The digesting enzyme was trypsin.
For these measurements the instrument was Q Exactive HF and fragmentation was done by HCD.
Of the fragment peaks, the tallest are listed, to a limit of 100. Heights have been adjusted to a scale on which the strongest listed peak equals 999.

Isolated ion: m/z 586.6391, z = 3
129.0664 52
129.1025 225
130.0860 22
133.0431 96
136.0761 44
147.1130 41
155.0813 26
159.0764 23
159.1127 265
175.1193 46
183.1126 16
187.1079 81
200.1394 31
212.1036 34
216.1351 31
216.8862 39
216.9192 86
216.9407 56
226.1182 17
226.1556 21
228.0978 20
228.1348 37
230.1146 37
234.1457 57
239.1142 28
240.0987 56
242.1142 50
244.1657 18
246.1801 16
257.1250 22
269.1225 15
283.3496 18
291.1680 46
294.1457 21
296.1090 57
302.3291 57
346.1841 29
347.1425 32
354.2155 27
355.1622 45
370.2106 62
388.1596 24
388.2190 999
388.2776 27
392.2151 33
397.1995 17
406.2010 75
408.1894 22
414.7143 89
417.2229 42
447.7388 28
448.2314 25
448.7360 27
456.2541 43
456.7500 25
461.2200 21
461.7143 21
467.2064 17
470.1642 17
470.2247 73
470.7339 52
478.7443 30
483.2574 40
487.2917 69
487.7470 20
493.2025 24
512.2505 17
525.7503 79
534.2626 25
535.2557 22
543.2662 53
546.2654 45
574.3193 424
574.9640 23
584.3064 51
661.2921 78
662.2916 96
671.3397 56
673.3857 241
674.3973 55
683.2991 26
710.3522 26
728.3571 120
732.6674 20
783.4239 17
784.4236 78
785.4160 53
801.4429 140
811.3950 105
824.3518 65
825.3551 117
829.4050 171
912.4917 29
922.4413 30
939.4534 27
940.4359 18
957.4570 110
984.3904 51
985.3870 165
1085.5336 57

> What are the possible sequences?
KPGAETSGTQQVSVPGSK (prob. 99%)

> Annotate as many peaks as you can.
129.0664 -> int(GA), 129.1025 -> y1-H2O, 130.0860 -> y1-NH3, 147.1130 -> y1, 155.0813 -> int(PG), 159.0764 -> int(GT), 200.1394 -> int(QV-CO), 212.1036 -> int(TQ-H2O), 216.1351 -> y2-H2O, 226.1182 -> int(PGA), 226.1556 -> b2, 228.1348 -> int(QV), 230.1146 -> int(TQ), 234.1457 -> y2, 242.1142 -> int(PGS), 257.1250 -> int(QQ), 291.1680 -> y3, 354.2155 -> b4, 355.1622 -> int(PGAE), 370.2106 -> y4-H2O, 388.2190 -> y4, 392.2151 -> y8-H2O++, 406.2010 -> b9-H2O++, 456.2541 -> y9-H2O++, 456.7500 -> y9-NH3++, 470.2247 -> b10-H2O++, 483.2574 -> b5, 487.2917 -> y5, 534.2626 -> b11-H2O++, 543.2662 -> b11++, 574.3193 -> y6, 584.3064 -> b6, 671.3397 -> b7, 673.3857 -> y7, 710.3522 -> b8-H2O, 728.3571 -> b8, 783.4239 -> y8-H2O, 784.4236 -> y8-NH3, 801.4429 -> y8, 811.3950 -> b9-H2O, 829.4050 -> b9, 912.4917 -> y9-NH3, 939.4534 -> b10-H2O, 940.4359 -> b10-NH3, 957.4570 -> b10, 1085.5336 -> b11
Further peaks fit a co-eluting peptide: SVC[+57.0215]YDEAGNR/2 at m/z 585.74, with 175.1193 -> y1, 187.1079 -> b2, 346.1841 -> y3, 417.2229 -> y4, 546.2654 -> y5, 661.2921 -> y6, 824.3518 -> y7, 984.3904 -> y8